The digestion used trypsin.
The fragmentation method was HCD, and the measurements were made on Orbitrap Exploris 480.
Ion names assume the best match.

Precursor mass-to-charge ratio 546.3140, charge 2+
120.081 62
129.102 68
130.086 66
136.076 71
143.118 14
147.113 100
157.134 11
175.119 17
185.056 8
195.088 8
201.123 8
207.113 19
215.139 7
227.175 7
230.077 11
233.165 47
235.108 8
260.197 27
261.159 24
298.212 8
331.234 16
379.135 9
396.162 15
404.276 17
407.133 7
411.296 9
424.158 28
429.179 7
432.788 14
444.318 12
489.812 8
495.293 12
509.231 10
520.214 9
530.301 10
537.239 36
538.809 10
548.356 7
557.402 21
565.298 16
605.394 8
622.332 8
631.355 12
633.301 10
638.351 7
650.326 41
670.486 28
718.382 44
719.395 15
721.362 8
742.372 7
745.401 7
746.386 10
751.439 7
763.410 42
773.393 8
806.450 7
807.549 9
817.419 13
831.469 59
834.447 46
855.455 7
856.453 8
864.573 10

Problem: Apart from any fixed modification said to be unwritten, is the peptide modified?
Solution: No modification to report.

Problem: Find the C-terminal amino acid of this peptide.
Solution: Arginine (R)

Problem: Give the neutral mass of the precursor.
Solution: First m/z − 1.00728, then × 2: 1090.613 Da.

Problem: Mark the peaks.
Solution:
- y1 +R, 175.119
- y4 +QVQ, 530.301
- y5 +T, 631.355
- y6 +S, 718.382
- y7 +L, 831.469
- b2 +FL, 261.159
- a2, 233.165
- imm(F), 120.081

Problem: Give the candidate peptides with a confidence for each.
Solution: FLLSTQVQR 98%